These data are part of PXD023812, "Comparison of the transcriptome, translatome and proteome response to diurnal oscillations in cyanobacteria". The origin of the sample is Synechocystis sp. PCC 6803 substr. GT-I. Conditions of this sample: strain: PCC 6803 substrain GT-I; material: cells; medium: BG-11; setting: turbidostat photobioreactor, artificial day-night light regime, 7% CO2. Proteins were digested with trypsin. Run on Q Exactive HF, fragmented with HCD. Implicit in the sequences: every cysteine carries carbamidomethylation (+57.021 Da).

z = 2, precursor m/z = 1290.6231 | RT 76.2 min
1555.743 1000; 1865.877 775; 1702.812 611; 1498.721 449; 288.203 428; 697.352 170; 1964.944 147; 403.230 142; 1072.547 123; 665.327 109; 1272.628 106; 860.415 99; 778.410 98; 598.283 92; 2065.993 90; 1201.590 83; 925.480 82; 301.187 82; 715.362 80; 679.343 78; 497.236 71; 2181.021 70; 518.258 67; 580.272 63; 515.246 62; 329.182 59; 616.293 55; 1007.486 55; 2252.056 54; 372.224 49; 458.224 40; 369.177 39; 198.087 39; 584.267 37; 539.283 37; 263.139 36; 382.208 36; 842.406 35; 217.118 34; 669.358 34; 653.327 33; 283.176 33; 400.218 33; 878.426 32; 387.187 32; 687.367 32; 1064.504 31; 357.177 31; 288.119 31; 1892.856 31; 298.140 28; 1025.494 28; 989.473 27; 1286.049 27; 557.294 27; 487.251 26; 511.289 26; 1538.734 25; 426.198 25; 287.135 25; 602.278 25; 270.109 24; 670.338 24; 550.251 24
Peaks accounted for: y2 +IR at 288.20, y3 +D at 403.23, y4 +D at 518.26, y5 +F at 665.33, y6 +L at 778.41, y7 +F at 925.48, y8 +F at 1072.55, y9 +E at 1201.59, y10 +A at 1272.63, y12 +PE at 1498.72, y13 +G at 1555.74, y14 +F at 1702.81, y15 +Y at 1865.88, y16 +V at 1964.94, y17 +T at 2065.99, y18 +D at 2181.02, y19 +A at 2252.06, b4 at 329.18, b5 +A at 400.22, b6 +D at 515.25, b7 +T at 616.29, b8 +V at 715.36, b9 +Y at 878.43, b10 +F at 1025.49, b3-H2O at 198.09, b5-H2O at 382.21, b6-H2O at 497.24, b7-H2O at 598.28, b8-H2O at 697.35, b9-H2O at 860.42, b10-H2O at 1007.49, b11-H2O at 1064.50, a4 at 301.19, a5 at 372.22, a6 at 487.25, a8 at 687.37, internal VY at 263.14, internal ADT-H2O at 270.11, internal ADT at 288.12, internal PEA at 298.14, internal GIAD at 357.18, internal ADTV at 387.19
Sequence: GTGIADTVYFGPEAEFFLFDDIR 99%
Modifications: none
Share of listed intensity explained: 88%
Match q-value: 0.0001
Protein's organism: Synechocystis sp.
Stretches of unproven order: G1-I4, P12-E13, I22-R23